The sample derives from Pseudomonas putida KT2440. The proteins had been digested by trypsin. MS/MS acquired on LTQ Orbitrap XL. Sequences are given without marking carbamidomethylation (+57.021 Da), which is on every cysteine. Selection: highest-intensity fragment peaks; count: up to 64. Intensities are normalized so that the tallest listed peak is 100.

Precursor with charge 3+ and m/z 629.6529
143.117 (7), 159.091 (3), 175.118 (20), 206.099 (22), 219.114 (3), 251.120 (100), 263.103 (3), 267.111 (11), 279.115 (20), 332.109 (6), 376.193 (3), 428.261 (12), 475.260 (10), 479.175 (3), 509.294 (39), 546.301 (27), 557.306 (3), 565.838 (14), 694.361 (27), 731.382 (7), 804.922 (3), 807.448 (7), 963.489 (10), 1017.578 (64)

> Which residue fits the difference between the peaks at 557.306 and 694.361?
Here the gap is 137.055, a match for histidine (H) with its residue mass of 137.059.

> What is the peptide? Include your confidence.
#1 MFFDTDLPLLHEGPVR, secure, 99%

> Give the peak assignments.
a2 = 251.120 | y9 = 1017.578 | y9++ = 509.294 | y6 = 694.361 | b2 = 279.115 | y1 = 175.118 | y10++ = 565.838 | y4 = 428.261 | y13++ = 731.382 | y7 = 807.448 | DTD internal = 332.109 | FDTD internal = 479.175 | y14++ = 804.922 | FD internal = 263.103 | y5 = 557.306

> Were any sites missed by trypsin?
Zero.

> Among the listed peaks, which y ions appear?
y1, y4, y5, y6, y7, y9, y10, y13 and y14.

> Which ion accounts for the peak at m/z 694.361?
m/z 694.361 corresponds to y6, i.e. the last 6 residues (HEGPVR), charge 1+.

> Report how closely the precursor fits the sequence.
The error is -1.5 ppm, given a calculated m/z of 629.6538.